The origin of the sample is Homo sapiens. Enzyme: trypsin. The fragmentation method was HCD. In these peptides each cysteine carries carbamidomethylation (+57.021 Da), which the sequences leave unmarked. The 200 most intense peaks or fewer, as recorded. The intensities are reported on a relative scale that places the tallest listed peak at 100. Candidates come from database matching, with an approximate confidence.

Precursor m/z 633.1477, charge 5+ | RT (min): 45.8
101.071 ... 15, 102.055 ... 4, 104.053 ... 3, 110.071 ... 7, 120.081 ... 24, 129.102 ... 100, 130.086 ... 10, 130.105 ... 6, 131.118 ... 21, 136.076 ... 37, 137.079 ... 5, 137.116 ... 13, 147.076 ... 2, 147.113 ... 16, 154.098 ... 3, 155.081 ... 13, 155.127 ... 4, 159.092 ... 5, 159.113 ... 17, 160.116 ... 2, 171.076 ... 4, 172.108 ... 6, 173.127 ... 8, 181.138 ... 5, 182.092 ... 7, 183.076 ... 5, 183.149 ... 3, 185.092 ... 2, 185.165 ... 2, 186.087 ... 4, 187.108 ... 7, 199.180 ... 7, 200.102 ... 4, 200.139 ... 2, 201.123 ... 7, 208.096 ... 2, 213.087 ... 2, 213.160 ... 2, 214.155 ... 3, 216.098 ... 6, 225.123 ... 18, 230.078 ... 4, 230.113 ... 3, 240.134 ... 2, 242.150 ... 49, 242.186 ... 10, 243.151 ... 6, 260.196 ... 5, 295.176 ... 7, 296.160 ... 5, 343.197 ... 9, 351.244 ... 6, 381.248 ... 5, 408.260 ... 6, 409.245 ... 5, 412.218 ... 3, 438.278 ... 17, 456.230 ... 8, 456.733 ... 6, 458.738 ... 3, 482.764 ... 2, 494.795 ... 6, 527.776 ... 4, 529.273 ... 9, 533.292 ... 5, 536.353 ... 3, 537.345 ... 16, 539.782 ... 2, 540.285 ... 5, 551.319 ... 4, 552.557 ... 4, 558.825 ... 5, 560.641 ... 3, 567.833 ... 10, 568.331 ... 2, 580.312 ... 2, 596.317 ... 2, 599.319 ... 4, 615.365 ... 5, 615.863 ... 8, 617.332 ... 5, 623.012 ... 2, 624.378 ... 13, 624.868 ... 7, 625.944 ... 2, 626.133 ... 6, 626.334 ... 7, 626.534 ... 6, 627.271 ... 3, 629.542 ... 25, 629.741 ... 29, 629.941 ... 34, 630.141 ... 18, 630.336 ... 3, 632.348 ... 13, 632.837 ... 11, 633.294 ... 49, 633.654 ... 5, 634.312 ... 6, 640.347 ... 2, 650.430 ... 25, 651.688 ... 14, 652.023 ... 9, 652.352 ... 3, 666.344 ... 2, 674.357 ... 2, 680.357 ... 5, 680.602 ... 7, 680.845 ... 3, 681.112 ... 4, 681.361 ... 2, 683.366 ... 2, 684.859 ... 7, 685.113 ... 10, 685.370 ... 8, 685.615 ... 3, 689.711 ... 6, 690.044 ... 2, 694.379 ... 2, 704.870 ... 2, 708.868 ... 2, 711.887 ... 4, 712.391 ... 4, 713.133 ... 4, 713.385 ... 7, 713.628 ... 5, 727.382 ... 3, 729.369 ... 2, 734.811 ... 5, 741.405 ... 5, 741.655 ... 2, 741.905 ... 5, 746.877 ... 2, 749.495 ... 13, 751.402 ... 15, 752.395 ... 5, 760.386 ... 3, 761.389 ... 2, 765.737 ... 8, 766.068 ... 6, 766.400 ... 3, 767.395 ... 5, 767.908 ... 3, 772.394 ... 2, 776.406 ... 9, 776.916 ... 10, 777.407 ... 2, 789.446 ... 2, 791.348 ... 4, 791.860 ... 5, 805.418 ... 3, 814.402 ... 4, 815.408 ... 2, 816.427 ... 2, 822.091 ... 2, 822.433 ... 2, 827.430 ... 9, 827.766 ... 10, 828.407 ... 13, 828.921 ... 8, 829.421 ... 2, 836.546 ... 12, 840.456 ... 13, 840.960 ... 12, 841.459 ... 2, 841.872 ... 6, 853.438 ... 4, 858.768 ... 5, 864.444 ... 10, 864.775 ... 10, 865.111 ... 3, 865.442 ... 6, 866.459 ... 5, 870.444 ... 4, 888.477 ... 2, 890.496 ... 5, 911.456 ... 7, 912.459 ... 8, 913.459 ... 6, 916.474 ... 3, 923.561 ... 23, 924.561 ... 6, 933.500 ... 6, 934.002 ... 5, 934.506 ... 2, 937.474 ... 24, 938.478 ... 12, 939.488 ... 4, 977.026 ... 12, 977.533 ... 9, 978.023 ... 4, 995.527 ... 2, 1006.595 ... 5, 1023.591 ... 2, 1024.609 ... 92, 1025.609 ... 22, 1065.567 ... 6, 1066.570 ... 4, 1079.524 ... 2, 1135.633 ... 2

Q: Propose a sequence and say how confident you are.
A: QALLKQGQDNLSSVKETQKKWAEQYLK
Match confidence: 99%

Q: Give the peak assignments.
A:
m/z 101.071: a1
m/z 102.055: imm(E)
m/z 129.102: y1-H2O
m/z 130.086: y1-NH3
m/z 130.105: y1-H2O isotope
m/z 136.076: imm(Y)
m/z 137.079: imm(Y) isotope
m/z 147.113: y1
m/z 159.092: imm(W)
m/z 172.108: a2
m/z 182.092: b2-H2O
m/z 183.076: b2-NH3
m/z 200.102: b2
m/z 242.186: y2-H2O
m/z 260.196: y2
m/z 295.176: b3-H2O
m/z 296.160: b3-NH3
m/z 408.260: b4-H2O
m/z 409.245: b4-NH3
m/z 482.764: b9-H2O++
m/z 533.292: y8++
m/z 536.353: b5-H2O
m/z 537.345: b5-NH3
m/z 539.782: b10-H2O++
m/z 540.285: b10-NH3++
m/z 551.319: y4
m/z 560.641: y13+++
m/z 596.317: b11-H2O++
m/z 629.542: p-H2O^5
m/z 629.741: p-NH3^5
m/z 629.941: p-NH3^5 isotope
m/z 630.141: p-NH3^5 2nd isotope
m/z 630.336: p-NH3^5 3rd isotope
m/z 640.347: b12-NH3++
m/z 651.688: y16+++
m/z 652.023: y16+++ isotope
m/z 652.352: y16+++ 2nd isotope
m/z 680.357: y5
m/z 683.366: b13-H2O++
m/z 711.887: y11++
m/z 712.391: y11++ isotope
m/z 727.382: y18+++
m/z 741.905: b14++
m/z 751.402: y6
m/z 765.737: y19+++
m/z 766.068: y19+++ isotope
m/z 766.400: y19+++ 2nd isotope
m/z 767.395: y12-H2O++
m/z 767.908: y12-NH3++
m/z 776.406: y12++
m/z 827.430: y21+++
m/z 827.766: y21+++ isotope
m/z 840.456: y13++
m/z 840.960: y13++ isotope
m/z 841.459: y13++ 2nd isotope
m/z 912.459: b17-NH3++
m/z 933.500: y15++
m/z 934.002: y15++ isotope
m/z 934.506: y15++ 2nd isotope
m/z 937.474: y7
m/z 938.478: y7 isotope
m/z 939.488: y7 2nd isotope
m/z 977.026: y16++
m/z 977.533: y16++ isotope
m/z 1065.567: y8
m/z 1066.570: y8 isotope

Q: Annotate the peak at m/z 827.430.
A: You are looking at y21+++ at m/z 827.430, which corresponds to the last 21 residues (GQDNLSSVKETQKKWAEQYLK), charge 3+.